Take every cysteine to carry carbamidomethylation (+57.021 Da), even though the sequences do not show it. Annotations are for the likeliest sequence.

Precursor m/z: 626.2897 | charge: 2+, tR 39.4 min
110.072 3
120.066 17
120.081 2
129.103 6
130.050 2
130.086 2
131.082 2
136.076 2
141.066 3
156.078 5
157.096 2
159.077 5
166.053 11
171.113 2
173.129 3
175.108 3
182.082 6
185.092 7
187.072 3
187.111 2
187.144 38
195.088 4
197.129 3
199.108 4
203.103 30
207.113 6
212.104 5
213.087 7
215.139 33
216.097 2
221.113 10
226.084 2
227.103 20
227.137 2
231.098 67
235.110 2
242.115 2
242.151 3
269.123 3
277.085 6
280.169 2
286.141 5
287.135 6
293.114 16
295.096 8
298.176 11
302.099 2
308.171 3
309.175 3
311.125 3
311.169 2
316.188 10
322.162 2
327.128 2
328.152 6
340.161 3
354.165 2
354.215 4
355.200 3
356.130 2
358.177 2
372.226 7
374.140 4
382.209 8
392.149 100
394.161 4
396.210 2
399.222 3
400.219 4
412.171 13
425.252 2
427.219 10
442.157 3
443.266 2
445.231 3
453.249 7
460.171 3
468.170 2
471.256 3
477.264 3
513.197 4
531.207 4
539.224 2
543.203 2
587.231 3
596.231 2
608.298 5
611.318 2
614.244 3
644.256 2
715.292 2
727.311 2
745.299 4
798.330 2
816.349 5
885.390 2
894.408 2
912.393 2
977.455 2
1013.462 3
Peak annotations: 120.066 is y1, 221.113 is y2, 322.162 is y3, 159.077 is b2, 287.135 is b4, 400.219 is b5, 471.256 is b6, 203.103 is y2-H2O, 141.066 is b2-H2O, 212.104 is b3-H2O, 269.123 is b4-H2O, 382.209 is b5-H2O, 453.249 is b6-H2O, 611.318 is b8-H2O, 1013.462 is b12-H2O, 131.082 is a2, 372.226 is a5
Putative peptide: GTAGLAGTDGETTT
Probability: 0.99
Competing matches: n/a
PTMs: none; Calculated monoisotopic mass: 1250.5626 Da; Bonds covered: 7 of 13; From protein: Fructose-bisphosphate aldolase B (aldob, Q8JH71); Species: Danio rerio; Peptide ends: one end was not made by the enzyme; Order not fixed by the main ion series: G1-T2, A3-G4, G7-E11

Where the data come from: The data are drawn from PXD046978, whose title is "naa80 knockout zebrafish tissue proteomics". The origin of the sample is Danio rerio. Conditions of this sample: material: gut; genotype: wild type. Proteolysis: trypsin. Fragmentation by HCD; spectra measured on Orbitrap Exploris 480.